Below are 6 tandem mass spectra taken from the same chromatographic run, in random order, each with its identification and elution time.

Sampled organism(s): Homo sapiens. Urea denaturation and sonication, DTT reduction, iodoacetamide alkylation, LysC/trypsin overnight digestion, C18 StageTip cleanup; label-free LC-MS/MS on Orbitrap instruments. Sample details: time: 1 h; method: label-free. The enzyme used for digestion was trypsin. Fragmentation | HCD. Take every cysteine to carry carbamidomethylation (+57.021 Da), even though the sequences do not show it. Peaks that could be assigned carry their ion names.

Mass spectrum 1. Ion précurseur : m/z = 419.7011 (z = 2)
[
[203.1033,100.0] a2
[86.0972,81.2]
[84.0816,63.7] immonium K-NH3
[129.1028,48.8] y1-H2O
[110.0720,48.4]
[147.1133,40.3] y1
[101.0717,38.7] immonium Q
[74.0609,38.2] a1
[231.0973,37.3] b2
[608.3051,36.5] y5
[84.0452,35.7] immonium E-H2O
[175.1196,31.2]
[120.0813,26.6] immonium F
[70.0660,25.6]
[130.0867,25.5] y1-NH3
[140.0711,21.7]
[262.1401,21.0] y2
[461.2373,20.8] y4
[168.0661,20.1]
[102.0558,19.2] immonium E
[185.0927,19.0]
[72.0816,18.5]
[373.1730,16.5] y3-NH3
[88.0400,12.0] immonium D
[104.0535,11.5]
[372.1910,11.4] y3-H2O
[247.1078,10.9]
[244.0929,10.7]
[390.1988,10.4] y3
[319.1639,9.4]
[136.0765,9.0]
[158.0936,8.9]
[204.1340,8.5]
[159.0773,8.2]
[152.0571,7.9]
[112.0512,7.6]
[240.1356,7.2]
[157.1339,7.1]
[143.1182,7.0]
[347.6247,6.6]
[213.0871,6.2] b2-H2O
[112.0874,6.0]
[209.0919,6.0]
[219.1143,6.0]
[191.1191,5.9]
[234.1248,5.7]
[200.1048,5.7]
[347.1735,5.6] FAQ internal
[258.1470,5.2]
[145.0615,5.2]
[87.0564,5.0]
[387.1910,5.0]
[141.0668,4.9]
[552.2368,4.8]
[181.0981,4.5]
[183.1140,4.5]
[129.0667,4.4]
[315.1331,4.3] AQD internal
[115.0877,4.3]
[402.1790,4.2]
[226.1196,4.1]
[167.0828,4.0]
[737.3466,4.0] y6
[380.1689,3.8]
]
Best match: TEFAQDK, very strong, 99%
Recorded at 13.6 min

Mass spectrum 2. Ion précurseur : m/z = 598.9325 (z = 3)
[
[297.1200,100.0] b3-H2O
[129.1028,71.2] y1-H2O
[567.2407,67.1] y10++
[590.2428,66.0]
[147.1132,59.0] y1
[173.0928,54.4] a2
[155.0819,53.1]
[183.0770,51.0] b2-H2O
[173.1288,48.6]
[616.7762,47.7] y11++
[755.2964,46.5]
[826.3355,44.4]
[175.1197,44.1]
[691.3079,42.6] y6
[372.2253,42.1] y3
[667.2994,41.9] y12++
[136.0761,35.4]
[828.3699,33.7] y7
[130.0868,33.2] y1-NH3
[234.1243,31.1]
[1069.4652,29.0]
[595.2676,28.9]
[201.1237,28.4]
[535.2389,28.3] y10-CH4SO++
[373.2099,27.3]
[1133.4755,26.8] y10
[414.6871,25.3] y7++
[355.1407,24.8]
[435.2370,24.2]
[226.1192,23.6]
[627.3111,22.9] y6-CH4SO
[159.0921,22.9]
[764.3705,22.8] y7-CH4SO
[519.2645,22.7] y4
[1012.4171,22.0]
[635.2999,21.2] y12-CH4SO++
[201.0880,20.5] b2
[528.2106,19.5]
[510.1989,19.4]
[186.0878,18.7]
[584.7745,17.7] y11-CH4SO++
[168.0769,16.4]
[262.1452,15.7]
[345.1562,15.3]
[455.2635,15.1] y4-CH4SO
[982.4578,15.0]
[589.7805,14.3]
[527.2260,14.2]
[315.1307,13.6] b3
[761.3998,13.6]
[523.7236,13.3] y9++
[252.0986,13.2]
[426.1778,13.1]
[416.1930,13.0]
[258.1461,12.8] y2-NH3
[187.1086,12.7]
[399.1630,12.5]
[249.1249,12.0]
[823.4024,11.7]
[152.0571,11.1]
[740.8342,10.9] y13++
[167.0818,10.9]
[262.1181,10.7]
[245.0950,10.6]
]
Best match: EANFTVSSMHGDM(ox)PQK, very strong, 99%
Recorded at 35.5 min

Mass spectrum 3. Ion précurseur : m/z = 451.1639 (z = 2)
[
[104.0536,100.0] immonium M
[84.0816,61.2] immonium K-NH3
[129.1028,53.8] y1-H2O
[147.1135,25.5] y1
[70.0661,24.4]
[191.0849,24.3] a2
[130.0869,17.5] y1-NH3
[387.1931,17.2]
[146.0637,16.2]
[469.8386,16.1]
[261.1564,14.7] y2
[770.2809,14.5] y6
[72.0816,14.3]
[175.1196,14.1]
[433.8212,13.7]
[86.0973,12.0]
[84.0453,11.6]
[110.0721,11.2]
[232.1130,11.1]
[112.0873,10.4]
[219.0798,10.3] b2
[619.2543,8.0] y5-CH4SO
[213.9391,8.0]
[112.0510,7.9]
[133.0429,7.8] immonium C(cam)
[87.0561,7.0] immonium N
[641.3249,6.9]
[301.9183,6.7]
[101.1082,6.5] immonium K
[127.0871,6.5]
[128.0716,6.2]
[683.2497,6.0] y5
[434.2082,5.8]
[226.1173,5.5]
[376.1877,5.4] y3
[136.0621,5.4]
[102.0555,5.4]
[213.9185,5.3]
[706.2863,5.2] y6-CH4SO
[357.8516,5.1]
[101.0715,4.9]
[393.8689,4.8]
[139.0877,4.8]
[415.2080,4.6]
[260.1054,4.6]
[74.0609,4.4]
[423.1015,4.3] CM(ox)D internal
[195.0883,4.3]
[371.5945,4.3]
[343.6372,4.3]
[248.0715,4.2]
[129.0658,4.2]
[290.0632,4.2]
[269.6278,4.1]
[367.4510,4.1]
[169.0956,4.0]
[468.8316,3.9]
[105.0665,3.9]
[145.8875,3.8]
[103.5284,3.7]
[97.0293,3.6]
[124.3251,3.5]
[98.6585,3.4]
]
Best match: MSCM(ox)DNK, very strong, 99%
Recorded at 3.8 min

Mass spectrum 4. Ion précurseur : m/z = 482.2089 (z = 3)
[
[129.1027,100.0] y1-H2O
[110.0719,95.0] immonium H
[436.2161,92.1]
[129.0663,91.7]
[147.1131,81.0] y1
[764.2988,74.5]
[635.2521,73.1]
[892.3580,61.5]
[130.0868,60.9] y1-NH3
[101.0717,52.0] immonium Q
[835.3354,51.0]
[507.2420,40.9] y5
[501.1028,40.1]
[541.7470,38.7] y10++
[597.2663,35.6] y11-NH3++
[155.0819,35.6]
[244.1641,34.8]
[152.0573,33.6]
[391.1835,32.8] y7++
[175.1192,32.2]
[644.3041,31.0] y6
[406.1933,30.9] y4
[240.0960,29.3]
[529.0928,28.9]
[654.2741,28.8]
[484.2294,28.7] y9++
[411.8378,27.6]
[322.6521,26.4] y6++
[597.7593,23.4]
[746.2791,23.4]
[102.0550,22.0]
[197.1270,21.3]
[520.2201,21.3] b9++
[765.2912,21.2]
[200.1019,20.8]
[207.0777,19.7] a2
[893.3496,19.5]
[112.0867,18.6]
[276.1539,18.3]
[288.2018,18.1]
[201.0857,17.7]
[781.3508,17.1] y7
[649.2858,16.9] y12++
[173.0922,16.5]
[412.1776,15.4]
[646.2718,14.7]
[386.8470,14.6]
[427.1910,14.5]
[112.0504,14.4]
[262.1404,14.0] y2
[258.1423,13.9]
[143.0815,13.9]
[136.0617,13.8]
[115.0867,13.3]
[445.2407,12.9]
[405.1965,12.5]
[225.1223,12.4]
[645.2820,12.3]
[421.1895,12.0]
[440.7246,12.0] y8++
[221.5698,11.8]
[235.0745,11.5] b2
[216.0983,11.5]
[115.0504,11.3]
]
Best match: M(ox)SQDSVHHTSGDK, very strong, 99%
Apparently also in the isolation window: AGAEDDEEK (2+), giving 129.07 (b2) | 200.10 (b3) | 276.15 (y2) | 405.20 (y3) | 635.25 (y5) | 764.30 (y6) | 835.34 (y7) | 892.36 (y8)
Recorded at 3.1 min

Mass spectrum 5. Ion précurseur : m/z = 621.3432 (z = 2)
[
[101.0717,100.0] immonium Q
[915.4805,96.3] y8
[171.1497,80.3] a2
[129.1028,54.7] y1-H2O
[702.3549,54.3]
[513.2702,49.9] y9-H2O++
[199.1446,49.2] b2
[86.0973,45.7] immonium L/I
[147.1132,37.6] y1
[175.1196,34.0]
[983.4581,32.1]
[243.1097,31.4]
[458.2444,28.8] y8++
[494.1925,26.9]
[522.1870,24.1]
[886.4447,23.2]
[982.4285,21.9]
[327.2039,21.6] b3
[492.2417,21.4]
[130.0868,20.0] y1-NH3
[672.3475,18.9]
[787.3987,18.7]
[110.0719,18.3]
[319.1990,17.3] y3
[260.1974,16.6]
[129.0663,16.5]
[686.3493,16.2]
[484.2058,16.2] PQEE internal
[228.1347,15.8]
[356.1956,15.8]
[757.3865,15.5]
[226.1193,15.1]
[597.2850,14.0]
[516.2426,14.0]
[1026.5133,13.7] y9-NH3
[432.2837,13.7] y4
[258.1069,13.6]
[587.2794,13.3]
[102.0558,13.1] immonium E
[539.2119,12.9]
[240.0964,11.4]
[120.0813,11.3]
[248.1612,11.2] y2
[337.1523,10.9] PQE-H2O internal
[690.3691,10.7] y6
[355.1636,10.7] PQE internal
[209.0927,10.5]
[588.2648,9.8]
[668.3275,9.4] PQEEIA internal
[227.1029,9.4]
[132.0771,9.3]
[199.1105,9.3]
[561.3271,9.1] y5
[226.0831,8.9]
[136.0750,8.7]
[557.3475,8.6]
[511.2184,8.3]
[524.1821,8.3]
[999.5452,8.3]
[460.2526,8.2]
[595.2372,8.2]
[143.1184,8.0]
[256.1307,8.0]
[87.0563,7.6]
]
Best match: VVQPQEEIATK, very strong, 99%
Recorded at 32.4 min

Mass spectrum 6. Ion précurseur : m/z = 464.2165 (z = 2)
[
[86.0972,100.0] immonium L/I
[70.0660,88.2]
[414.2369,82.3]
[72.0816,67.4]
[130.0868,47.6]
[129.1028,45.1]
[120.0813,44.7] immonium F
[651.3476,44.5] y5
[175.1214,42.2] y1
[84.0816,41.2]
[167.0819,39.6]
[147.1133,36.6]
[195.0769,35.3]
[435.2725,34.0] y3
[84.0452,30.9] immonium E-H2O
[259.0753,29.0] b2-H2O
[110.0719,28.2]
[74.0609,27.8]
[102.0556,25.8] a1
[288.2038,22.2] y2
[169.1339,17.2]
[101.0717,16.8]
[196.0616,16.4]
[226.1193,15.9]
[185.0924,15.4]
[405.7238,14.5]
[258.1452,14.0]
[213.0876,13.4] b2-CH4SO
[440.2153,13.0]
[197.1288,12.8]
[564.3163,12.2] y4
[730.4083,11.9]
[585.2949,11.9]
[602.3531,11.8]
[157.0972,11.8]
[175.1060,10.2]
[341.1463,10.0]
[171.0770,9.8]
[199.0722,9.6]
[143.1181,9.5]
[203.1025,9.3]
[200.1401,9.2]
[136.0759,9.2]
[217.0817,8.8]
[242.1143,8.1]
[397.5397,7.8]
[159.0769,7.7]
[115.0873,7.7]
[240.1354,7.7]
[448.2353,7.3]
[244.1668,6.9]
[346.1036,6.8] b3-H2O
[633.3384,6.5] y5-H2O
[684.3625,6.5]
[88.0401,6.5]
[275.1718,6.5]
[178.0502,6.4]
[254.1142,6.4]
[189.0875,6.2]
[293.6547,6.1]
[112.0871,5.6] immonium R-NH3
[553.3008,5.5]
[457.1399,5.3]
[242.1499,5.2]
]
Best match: EM(ox)SEFIR, very strong, 99%
Recorded at 29.3 min